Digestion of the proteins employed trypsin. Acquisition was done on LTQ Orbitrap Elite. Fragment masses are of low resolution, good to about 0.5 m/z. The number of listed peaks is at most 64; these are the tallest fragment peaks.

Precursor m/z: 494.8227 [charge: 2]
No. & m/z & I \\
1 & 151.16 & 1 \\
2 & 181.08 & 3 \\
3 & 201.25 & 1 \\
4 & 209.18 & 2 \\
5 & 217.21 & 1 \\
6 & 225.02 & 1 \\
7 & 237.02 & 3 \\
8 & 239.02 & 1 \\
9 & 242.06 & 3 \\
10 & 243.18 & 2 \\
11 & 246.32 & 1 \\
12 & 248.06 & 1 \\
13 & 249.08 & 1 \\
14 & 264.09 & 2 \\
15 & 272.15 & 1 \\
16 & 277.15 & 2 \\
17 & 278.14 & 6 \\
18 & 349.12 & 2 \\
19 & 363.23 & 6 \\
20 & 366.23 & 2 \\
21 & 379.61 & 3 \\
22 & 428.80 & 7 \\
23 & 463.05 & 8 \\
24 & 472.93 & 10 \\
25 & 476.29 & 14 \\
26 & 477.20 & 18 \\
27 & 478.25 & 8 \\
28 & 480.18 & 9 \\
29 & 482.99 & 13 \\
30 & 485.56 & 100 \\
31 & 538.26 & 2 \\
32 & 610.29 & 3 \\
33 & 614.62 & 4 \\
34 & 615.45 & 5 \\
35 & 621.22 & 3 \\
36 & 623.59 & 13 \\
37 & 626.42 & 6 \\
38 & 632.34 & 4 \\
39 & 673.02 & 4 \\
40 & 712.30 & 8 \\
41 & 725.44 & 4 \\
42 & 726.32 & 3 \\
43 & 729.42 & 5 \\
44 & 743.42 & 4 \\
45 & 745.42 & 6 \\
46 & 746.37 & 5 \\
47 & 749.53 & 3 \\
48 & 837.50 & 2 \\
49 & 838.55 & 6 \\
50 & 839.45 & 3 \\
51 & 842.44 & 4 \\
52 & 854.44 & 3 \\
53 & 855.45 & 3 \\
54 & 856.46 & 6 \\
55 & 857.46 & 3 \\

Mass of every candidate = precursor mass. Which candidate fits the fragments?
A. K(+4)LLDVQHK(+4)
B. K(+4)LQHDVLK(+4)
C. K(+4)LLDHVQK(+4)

The answer is B, K(+4)LQHDVLK(+4). Matched ions (b and y): 6 for A, 12 for B and 6 for C.

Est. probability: 99%
Assigned peaks: 151.16 y1; 428.80 y7++; 485.56 precursor-H2O++; 615.45 y5; 626.42 b5; 743.42 y6; 856.46 y7; 857.46 y7 isotope